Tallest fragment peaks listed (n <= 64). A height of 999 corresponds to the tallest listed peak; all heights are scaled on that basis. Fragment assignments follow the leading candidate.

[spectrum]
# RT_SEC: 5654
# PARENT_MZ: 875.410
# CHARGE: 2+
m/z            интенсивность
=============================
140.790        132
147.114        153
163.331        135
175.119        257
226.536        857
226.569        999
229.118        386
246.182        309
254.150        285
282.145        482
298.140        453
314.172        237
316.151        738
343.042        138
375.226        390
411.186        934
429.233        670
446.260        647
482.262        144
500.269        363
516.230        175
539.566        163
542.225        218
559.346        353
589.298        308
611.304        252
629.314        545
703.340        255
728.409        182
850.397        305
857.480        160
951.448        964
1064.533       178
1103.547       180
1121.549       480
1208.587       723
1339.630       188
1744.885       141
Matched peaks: 175.119 [y1], 589.298 [y5], 703.340 [y6], 850.397 [y7], 951.448 [y8], 1064.533 [y9], 1121.549 [y10], 1208.587 [y11], 1339.630 [y12], 282.145 [b3], 411.186 [b4], 542.225 [b5], 1103.547 [y10-H2O], 254.150 [a3]
Best match: [Gln->pyro-Glu]-QAVEMSGLTFNGIEDR
Confidence in the match: 99%
Modified residues: cyclisation to pyroglutamate on the N-terminus
Molecular formula: C74H116N20O27S
Share of listed intensity explained: 40%
Species: Fervidobacterium gondwanense

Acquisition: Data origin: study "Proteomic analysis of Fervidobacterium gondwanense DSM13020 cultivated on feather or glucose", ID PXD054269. Derived from Fervidobacterium gondwanense DSM 13020. The study asks which enzymes thermophilic Fervidobacterium strains use to degrade feather keratin, comparing cells grown on chicken feather or glucose as sole carbon source. This dataset covers the non-keratinolytic strain F. gondwanense DSM 13020, used as a negative control, with both cellular proteome and exoproteome analysed by label-free shotgun proteomics. Conditions of this sample: strain: DSM 13020; genome: CP126501. The protease here was trypsin. Mass spectrometer: Orbitrap Exploris 480.